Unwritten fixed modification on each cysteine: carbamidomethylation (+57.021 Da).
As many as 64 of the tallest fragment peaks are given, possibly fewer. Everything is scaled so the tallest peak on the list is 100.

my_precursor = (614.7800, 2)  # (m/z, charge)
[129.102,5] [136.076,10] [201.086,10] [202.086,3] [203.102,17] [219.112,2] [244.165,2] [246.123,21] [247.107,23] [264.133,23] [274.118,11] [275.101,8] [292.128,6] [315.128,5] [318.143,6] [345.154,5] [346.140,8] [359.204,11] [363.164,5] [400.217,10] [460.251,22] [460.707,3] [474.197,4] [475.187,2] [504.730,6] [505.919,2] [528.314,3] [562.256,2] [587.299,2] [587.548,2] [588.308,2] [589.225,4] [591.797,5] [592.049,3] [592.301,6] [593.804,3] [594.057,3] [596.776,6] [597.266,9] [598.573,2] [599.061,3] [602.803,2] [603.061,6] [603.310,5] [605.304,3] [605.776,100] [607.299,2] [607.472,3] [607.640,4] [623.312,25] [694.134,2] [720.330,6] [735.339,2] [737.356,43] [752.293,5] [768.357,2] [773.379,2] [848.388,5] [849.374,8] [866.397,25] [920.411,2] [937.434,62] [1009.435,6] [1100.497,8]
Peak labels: Imm-Y = 136.076; internal AE = 201.086; y2 = 203.102; a2 = 264.133; b2-H2O = 274.118; b2-NH3 = 275.101; b2 = 292.128; internal AEN = 315.128; b3-H2O = 345.154; b3-NH3 = 346.140; y3 = 359.204; b3 = 363.164; y4 = 460.251; y8-NH3^2 = 460.707; b4-H2O = 474.197; b8-H2O^2 = 504.730; b9^2 = 562.256; b5-NH3 = 589.225; y5-H2O = 605.304; precursor-H2O^2 = 605.776; y5 = 623.312; y6-NH3 = 720.330; y6 = 737.356; b6-NH3 = 752.293; y7-H2O = 848.388; y7-NH3 = 849.374; y7 = 866.397; y8-NH3 = 920.411; y8 = 937.434; b8-NH3 = 1009.435; y9 = 1100.497
Peptide: QYAENYTRPS - 99%
Mods: none | Formula: C53H77N15O19 | Calculated monoisotopic mass: 1227.5520 Da | Error: -5.3 ppm | Explained intensity: 75% | Taxon: Homo sapiens | Measured neutral mass: 1227.545 Da | Order taken from the database: none

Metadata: Organism: Homo sapiens. Spectra were acquired by HCD fragmentation.